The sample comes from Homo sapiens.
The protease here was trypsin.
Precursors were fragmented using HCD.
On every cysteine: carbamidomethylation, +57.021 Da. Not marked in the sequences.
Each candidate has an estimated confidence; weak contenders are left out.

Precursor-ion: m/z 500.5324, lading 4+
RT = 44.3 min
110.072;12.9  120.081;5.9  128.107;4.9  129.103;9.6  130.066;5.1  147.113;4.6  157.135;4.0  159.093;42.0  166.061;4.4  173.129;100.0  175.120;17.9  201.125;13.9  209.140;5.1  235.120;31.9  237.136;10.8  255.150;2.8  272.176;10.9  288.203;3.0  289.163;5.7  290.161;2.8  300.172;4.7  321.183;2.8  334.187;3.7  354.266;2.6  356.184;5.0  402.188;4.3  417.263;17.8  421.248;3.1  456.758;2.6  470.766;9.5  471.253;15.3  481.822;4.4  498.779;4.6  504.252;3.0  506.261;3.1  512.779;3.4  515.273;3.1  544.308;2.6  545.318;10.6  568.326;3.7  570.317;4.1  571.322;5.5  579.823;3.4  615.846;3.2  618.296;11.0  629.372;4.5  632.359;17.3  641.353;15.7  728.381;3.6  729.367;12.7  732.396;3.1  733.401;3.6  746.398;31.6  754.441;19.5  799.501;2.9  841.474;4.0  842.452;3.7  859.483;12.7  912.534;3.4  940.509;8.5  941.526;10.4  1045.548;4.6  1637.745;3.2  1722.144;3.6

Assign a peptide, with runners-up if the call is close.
{"SLPHVHVALWINSQGGRK": "99%"}

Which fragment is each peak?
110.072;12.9[immonium H]  120.081;5.9[?]  128.107;4.9[?]  129.103;9.6[y1-H2O]  130.066;5.1[?]  147.113;4.6[y1]  157.135;4.0[?]  159.093;42.0[immonium W]  166.061;4.4[?]  173.129;100.0[a2]  175.120;17.9[?]  201.125;13.9[b2]  209.140;5.1[internal HV-CO]  235.120;31.9[internal PH]  237.136;10.8[internal HV]  255.150;2.8[?]  272.176;10.9[internal LW-CO]  288.203;3.0[?]  289.163;5.7[?]  290.161;2.8[?]  300.172;4.7[internal LW]  321.183;2.8[?]  334.187;3.7[internal PHV]  354.266;2.6[?]  356.184;5.0[?]  402.188;4.3[?]  417.263;17.8[y4]  421.248;3.1[b8²⁺]  456.758;2.6[?]  470.766;9.5[?]  471.253;15.3[?]  481.822;4.4[?]  498.779;4.6[?]  504.252;3.0[?]  506.261;3.1[?]  512.779;3.4[?]  515.273;3.1[?]  544.308;2.6[?]  545.318;10.6[y5]  568.326;3.7[?]  570.317;4.1[internal PHVHV]  571.322;5.5[y10-NH3²⁺]  579.823;3.4[y10²⁺]  615.846;3.2[?]  618.296;11.0[?]  629.372;4.5[?]  632.359;17.3[y6]  641.353;15.7[internal PHVHVA]  728.381;3.6[y7-H2O]  729.367;12.7[y7-NH3]  732.396;3.1[?]  733.401;3.6[y13²⁺]  746.398;31.6[y7]  754.441;19.5[?]  799.501;2.9[?]  841.474;4.0[b8]  842.452;3.7[y8-NH3]  859.483;12.7[y8]  912.534;3.4[?]  940.509;8.5[?]  941.526;10.4[?]  1045.548;4.6[y9]  1637.745;3.2[?]  1722.144;3.6[?]

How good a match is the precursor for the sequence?
The calculated value is m/z 500.5301, and the resulting error is +4.7 ppm.

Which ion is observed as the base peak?
m/z 173.129 represents a2, namely the first 2 residues (SL), charge 1+, minus CO.

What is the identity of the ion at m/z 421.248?
m/z 421.248, ion b8²⁺, the first 8 residues (SLPHVHVA), charge 2+.

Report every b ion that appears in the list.
b2 and b8.